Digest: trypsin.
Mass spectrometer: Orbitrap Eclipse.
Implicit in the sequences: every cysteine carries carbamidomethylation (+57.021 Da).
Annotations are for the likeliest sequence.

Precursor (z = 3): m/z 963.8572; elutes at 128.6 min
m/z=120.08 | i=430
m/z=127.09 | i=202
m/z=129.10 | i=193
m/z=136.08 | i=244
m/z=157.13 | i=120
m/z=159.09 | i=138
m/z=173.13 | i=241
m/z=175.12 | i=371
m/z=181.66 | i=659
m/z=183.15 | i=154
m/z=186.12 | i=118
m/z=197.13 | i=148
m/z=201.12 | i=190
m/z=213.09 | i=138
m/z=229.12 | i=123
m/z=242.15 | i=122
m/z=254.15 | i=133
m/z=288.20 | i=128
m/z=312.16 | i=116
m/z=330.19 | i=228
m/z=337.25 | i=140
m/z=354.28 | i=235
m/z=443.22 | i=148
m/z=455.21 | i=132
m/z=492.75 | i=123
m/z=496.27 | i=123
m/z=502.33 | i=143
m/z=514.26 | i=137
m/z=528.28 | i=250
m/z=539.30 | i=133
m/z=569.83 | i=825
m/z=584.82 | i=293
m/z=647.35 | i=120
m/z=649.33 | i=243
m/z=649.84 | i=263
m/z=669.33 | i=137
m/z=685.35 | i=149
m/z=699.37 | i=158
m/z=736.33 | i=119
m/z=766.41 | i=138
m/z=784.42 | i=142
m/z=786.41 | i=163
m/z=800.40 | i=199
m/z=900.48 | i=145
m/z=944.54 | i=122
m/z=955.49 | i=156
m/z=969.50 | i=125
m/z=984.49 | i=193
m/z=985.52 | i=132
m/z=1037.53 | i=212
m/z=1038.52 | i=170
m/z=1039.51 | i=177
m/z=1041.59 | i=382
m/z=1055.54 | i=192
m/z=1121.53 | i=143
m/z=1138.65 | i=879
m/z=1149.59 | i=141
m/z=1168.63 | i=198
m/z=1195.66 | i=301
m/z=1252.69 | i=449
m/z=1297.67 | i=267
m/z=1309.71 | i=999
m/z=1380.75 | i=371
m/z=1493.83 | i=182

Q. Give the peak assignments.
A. 175.12 [y1 +R], 288.20 [y2 +L], 502.33 [y4 +LT], 944.54 [y8], 1041.59 [y9 +P], 1138.65 [y10 +P], 569.83 [y10 2+], 1195.66 [y11 +G], 1252.69 [y12 +G], 1309.71 [y13 +G], 1380.75 [y14 +A], 1493.83 [y15 +L], 201.12 [b2 +TV], 443.22 [b5 +GNA], 685.35 [b7 +LE], 784.42 [b8 +V], 984.49 [b10 +AE], 1055.54 [b11 +A], 1168.63 [b12 +L], 1297.67 [b13 +E], 186.12 [y3-H2O 2+], 766.41 [b8-H2O], 1037.53 [b11-H2O], 1038.52 [b11-NH3], 173.13 [a2], 213.09 [internal PD], 229.12 [internal EV], 242.15 [internal LAG], 312.16 [internal PDV], 1039.51 [b11-NH3 isotope]

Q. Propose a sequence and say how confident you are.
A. TVGNALEVAEALEVLAGGGPPDVVELTLR, 99%

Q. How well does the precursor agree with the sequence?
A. The m/z calculates to 963.8571, so the error is +0.1 ppm.

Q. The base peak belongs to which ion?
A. Ion: y13. m/z: 1309.71. Corresponds to the last 13 residues (GGGPPDVVELTLR), charge 1+.

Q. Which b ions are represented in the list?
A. b2, b5, b7, b8, b10, b11, b12 and b13.

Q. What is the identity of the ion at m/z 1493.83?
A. The annotation at m/z 1493.83 is y15, which stands for the last 15 residues (LAGGGPPDVVELTLR), charge 1+.